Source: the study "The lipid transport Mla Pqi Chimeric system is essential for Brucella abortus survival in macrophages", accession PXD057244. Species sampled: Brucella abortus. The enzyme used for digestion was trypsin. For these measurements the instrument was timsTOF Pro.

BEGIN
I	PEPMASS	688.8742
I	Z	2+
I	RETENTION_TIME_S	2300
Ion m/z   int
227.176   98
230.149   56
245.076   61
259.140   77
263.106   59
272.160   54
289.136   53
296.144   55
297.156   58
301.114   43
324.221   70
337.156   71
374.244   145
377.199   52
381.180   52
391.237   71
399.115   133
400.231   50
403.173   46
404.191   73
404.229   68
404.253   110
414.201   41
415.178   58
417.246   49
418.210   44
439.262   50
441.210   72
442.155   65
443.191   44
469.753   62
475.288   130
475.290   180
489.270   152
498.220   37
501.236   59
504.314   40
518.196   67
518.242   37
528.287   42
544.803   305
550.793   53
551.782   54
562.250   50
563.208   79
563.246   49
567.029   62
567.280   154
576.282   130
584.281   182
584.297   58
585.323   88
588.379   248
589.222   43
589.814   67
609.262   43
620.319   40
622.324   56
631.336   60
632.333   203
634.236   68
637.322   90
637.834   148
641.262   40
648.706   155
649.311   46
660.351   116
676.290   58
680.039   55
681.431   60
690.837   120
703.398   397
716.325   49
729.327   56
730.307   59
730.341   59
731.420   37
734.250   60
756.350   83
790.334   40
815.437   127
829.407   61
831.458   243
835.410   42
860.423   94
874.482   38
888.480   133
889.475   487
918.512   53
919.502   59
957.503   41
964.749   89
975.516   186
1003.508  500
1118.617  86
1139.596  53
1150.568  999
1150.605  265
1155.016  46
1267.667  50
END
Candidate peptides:
1. ILFDGQDIAGVTK (confidence 0.99)
Formula: C62H101N15O20 | Theoretical neutral mass: 1375.7347 Da | Error: -0.6 ppm | Share of listed intensity explained: 36% | Backbone bonds with an ion: 9 of 12 | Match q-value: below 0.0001 | Source protein: ABC transporter, ATP-binding/permease protein (BruAb2_0990, Q576R5) | Residues: 411-423
Explained peaks: 227.18 [b2] | 230.15 [y2-H2O] | 301.11 [int. DGQ] | 374.24 [b3] | 404.25 [y4] | 414.20 [int. GQDI] | 475.29 [y5] | 489.27 [b4] | 528.29 [b5-H2O] | 567.28 [y11-NH3^2+] | 588.38 [y6] | 632.33 [y12^2+] | 703.40 [y7] | 831.46 [y8] | 888.48 [y9] | 1003.51 [y10] | 1150.57 [y11]